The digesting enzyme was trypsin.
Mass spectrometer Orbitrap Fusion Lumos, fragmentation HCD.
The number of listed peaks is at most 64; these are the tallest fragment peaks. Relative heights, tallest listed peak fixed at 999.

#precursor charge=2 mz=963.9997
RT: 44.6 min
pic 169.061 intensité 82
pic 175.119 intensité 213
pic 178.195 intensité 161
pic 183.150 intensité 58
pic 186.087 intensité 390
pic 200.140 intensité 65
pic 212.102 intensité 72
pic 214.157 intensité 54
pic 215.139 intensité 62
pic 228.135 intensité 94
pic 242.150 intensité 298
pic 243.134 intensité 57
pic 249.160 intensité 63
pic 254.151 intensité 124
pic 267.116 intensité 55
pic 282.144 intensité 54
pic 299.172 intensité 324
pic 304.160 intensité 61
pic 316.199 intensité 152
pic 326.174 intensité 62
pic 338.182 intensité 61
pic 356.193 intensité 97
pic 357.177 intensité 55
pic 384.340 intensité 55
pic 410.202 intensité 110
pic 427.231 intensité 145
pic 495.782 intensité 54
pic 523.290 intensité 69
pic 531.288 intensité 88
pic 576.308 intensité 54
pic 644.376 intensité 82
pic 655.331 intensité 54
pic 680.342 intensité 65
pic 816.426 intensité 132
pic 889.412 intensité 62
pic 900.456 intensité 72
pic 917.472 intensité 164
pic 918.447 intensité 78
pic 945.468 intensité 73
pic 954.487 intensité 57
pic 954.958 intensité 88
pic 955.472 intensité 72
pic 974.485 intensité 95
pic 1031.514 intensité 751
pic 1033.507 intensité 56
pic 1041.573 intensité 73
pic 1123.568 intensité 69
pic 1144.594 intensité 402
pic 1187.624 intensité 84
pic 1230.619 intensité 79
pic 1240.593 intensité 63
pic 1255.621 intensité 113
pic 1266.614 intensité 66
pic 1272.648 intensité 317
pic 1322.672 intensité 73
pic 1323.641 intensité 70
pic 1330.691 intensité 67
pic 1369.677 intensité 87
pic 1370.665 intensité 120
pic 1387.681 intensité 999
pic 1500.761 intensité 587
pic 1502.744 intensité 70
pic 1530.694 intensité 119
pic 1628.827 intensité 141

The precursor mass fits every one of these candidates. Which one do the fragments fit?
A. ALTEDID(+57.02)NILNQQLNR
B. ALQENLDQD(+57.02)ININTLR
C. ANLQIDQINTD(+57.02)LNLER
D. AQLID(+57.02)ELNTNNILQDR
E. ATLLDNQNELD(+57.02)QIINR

C

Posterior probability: 0.90
Peak assignments: 169.06 is b(2)-NH3; 175.12 is y(1); 186.09 is b(2); 200.14 is NL-CO internal; 214.16 is LQ-CO internal; 215.14 is LE-CO internal; 228.14 is NL internal; 242.15 is LQ internal; 243.13 is LE internal; 282.14 is b(3)-NH3; 299.17 is b(3); 304.16 is y(2); 356.19 is NLQ internal; 357.18 is QID internal; 410.20 is b(4)-NH3; 427.23 is b(4); 523.29 is b(5)-NH3; 531.29 is y(4); 644.38 is y(5); 655.33 is b(6); 816.43 is y(6); 900.46 is y(7)-NH3; 917.47 is y(7); 955.47 is precursor-NH3²⁺; 1031.51 is y(8); 1144.59 is y(9); 1255.62 is y(10)-NH3; 1266.61 is b(11)-NH3; 1272.65 is y(10); 1369.68 is y(11)-H2O; 1370.67 is y(11)-NH3; 1387.68 is y(11); 1500.76 is y(12); 1628.83 is y(13)